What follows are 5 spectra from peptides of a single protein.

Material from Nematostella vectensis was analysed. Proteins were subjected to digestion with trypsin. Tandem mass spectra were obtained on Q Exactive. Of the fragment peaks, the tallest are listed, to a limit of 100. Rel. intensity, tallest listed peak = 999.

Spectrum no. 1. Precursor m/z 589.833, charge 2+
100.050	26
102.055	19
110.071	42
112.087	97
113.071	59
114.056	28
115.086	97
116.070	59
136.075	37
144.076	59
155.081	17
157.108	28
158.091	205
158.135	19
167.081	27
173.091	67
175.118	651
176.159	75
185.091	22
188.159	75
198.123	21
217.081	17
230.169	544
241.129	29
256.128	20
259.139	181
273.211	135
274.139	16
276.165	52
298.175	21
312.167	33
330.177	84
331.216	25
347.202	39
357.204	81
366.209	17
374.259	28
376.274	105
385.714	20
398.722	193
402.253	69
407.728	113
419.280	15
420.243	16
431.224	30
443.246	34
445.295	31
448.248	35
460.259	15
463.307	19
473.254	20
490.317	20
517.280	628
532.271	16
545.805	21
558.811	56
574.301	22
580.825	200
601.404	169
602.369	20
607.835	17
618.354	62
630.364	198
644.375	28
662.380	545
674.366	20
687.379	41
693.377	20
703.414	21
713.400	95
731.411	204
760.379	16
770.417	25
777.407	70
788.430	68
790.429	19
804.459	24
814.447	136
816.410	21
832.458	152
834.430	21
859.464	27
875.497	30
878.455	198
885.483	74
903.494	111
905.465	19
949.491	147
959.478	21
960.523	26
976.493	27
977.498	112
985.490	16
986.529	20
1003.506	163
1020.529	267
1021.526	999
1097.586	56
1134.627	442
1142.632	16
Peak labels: {"y1": 175.118, "y2": 276.165, "y3": 347.202, "y4": 448.248, "y6": 662.380, "y7": 777.407, "y8": 878.455, "b2": 402.253, "b3": 517.280, "b4": 630.364, "b5": 731.411, "b6": 832.458, "b7": 903.494, "y1-H2O": 157.108, "y1-NH3": 158.091, "y2-NH3": 259.139, "y3-NH3": 330.177, "y4-NH3": 431.224, "y5-NH3": 532.271, "y6-H2O": 644.375, "y7-NH3": 760.379, "b5-H2O": 713.400, "b6-H2O": 814.447, "b7-H2O": 885.483, "b8-H2O": 986.529, "a1": 273.211, "a2": 374.259, "a4": 602.369, "a5": 703.414, "a6": 804.459, "a7": 875.497, "precursor-H2O++": 580.825, "int. TA-H2O": 155.081, "int. TA": 173.091, "int. TD": 217.081, "int. TTA-H2O": 256.128, "int. TTA": 274.139, "Imm-R-NH3": 112.087, "whole tag": 230.169}
Best candidate: [TMT6plex]-ATDLTTATR
ID confidence: very high, 99%
Not ruled out: none

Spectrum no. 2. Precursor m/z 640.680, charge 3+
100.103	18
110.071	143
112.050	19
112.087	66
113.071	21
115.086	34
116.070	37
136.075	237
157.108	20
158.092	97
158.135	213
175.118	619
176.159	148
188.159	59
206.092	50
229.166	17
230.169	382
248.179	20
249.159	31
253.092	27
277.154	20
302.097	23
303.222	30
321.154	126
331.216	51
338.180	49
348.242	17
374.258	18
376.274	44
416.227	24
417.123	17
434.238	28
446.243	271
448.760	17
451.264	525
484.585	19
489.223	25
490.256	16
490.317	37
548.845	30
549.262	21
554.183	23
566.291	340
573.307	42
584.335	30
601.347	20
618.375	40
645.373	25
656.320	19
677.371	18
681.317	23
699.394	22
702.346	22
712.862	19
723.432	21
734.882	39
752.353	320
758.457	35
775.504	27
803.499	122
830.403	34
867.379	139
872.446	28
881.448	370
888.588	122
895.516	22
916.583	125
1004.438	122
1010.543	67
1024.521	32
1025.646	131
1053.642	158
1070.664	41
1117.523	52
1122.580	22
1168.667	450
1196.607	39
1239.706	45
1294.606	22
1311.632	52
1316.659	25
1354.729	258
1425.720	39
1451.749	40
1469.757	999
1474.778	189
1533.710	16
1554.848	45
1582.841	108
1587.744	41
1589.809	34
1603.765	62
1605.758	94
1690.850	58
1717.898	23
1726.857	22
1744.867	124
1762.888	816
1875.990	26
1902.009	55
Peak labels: {"y1": 175.118, "y2": 338.180, "y3": 451.264, "y4": 566.291, "y5": 681.317, "y6": 752.353, "y7": 867.379, "y8": 1004.438, "y9": 1117.523, "y10": 1474.778, "y11": 1589.809, "b1": 331.216, "b2": 446.243, "b3": 803.499, "b4": 916.583, "b5": 1053.642, "b6": 1168.667, "b7": 1239.706, "b8": 1354.729, "b9": 1469.757, "b10": 1582.841, "y1-H2O": 157.108, "y1-NH3": 158.092, "y2-NH3": 321.154, "y3-NH3": 434.238, "y4-NH3": 549.262, "b9-H2O": 1451.749, "a1": 303.222, "a3": 775.504, "a4": 888.588, "a5": 1025.646, "a10": 1554.848, "int. LY-CO": 249.159, "int. HD": 253.092, "int. LY": 277.154, "int. DAD": 302.097, "int. DADD": 417.123, "int. DK[TMT6plex]LH": 723.432, "Imm-H": 110.071, "Imm-R-NH3": 112.087, "Imm-Y": 136.075, "whole tag": 230.169}
Best candidate: [TMT6plex]-TDK[TMT6plex]LHDADDLYR
ID confidence: very high, 99%
Not ruled out: none

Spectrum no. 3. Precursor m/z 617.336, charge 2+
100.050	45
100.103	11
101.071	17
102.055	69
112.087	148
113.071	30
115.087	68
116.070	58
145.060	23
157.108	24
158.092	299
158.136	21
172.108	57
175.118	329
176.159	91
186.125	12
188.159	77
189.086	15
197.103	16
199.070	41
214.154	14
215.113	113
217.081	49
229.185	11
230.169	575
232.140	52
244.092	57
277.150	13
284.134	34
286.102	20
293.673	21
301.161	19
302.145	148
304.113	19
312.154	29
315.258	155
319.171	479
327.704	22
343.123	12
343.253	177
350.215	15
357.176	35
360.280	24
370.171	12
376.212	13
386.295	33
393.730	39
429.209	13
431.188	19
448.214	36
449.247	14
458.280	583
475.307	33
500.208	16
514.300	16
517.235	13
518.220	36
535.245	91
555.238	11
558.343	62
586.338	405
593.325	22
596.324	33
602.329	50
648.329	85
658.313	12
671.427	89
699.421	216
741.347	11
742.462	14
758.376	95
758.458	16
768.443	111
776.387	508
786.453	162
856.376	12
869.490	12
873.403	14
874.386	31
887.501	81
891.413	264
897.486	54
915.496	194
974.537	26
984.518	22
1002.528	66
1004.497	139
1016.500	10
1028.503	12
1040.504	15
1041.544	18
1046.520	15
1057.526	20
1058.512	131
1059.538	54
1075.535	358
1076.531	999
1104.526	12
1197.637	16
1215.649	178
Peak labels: {"y1": 175.118, "y2": 232.140, "y3": 319.171, "y4": 448.214, "y5": 535.245, "y6": 648.329, "y7": 776.387, "y8": 891.413, "b1": 343.253, "b2": 458.280, "b3": 586.338, "b4": 699.421, "b5": 786.453, "b6": 915.496, "b7": 1002.528, "y1-H2O": 157.108, "y1-NH3": 158.092, "y2-NH3": 215.113, "y3-H2O": 301.161, "y3-NH3": 302.145, "y4-NH3": 431.188, "y5-H2O": 517.235, "y5-NH3": 518.220, "y7-H2O": 758.376, "y8-H2O": 873.403, "y8-NH3": 874.386, "b5-H2O": 768.443, "b6-H2O": 897.486, "b7-H2O": 984.518, "b8-H2O": 1041.544, "a1": 315.258, "a3": 558.343, "a4": 671.427, "a5": 758.458, "a6": 887.501, "a7": 974.537, "int. SG": 145.060, "int. SE-CO": 189.086, "int. SE-H2O": 199.070, "int. SE": 217.081, "int. DQ": 244.092, "int. SES-H2O": 286.102, "int. SES": 304.113, "int. DQI": 357.176, "Imm-Q": 101.071, "Imm-E": 102.055, "Imm-R-NH3": 112.087, "whole tag": 230.169}
Best candidate: [TMT6plex]-LDQISESGR
ID confidence: very high, 99%
Not ruled out: none

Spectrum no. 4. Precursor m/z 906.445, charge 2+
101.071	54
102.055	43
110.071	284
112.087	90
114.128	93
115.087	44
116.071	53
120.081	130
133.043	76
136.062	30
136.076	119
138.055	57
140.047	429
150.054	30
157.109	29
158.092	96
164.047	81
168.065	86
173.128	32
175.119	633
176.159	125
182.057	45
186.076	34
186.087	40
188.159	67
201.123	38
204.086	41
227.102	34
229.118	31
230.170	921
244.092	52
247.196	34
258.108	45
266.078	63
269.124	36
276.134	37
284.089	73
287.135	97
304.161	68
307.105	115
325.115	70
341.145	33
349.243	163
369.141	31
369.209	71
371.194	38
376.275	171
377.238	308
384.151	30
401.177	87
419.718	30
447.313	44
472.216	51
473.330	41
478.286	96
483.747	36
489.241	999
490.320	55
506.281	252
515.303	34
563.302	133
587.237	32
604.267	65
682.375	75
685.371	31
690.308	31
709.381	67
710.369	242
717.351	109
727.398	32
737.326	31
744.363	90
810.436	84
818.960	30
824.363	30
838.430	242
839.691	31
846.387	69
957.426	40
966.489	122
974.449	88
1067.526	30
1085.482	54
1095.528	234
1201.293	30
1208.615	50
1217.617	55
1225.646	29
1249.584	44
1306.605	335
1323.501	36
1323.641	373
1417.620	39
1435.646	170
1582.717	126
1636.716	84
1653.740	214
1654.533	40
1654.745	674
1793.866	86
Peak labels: {"y1": 175.119, "y2": 304.161, "y4": 489.241, "y5": 604.267, "y6": 717.351, "y7": 846.387, "y8": 974.449, "y10": 1249.584, "y11": 1306.605, "y12": 1435.646, "b1": 377.238, "b2": 506.281, "b3": 563.302, "b4": 710.369, "b5": 838.430, "b6": 966.489, "b7": 1095.528, "b8": 1208.615, "b9": 1323.641, "y1-H2O": 157.109, "y1-NH3": 158.092, "y2-NH3": 287.135, "y3-NH3": 401.177, "y4-NH3": 472.216, "y5-NH3": 587.237, "y8-NH3": 957.426, "y9-NH3": 1085.482, "y12-H2O": 1417.620, "a1": 349.243, "a2": 478.286, "a4": 682.375, "a5": 810.436, "int. AN": 186.087, "int. LD-CO": 201.123, "int. LD": 229.118, "int. NE": 244.092, "int. QE": 258.108, "int. FQ": 276.134, "int. QEL": 371.194, "Imm-Q": 101.071, "Imm-E": 102.055, "Imm-R-NH3": 112.087, "Imm-F": 120.081, "whole tag": 230.170}
Best candidate: [TMT6plex]-FEGFQQELDANER
ID confidence: very high, 99%
Not ruled out: none

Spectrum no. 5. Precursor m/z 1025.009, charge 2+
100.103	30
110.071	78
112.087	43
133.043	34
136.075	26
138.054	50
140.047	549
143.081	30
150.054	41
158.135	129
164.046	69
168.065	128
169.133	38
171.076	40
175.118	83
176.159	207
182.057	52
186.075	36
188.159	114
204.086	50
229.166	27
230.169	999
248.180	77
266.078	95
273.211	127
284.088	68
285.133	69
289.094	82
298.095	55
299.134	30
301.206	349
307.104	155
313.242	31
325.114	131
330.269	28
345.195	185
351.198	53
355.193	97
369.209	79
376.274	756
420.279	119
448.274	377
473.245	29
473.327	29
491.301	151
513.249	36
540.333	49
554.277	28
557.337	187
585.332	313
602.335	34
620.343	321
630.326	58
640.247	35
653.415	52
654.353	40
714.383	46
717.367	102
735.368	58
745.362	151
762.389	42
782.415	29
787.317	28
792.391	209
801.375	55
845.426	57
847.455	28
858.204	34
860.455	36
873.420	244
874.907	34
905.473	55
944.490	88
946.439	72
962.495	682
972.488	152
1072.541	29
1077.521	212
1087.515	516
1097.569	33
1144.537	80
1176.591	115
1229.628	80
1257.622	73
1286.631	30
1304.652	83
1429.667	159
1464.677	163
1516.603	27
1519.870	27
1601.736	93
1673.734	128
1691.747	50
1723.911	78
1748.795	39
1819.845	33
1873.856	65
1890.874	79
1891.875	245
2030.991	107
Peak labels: {"y1": 376.274, "y2": 491.301, "y3": 620.343, "y4": 735.368, "y5": 792.391, "y6": 905.473, "y7": 962.495, "y8": 1077.521, "y9": 1176.591, "y10": 1304.652, "y11": 1464.677, "y12": 1601.736, "y12++": 801.375, "y13": 1748.795, "y13++": 874.907, "b1": 301.206, "b2": 448.274, "b3": 585.332, "b4": 745.362, "b5": 873.420, "b6": 972.488, "b7": 1087.515, "b8": 1144.537, "b9": 1257.622, "b11": 1429.667, "b13": 1673.734, "y3-H2O": 602.335, "y7-H2O": 944.490, "y10-H2O": 1286.631, "a1": 273.211, "a2": 420.279, "a3": 557.337, "a4": 717.367, "a5": 845.426, "a9": 1229.628, "int. FH": 285.133, "int. C[Carbamidomethyl]Q": 289.094, "int. HC[Carbamidomethyl]": 298.095, "Imm-H": 110.071, "Imm-C(cam)": 133.043, "whole tag": 230.169}
Best candidate: [TMT6plex]-AFHC[Carbamidomethyl]QVDGLGDEDK[TMT6plex]
ID confidence: very high, 99%
Not ruled out: none

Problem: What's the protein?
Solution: Spectrin beta chain (NEMVEDRAFT_v1g165235, A7S1C0).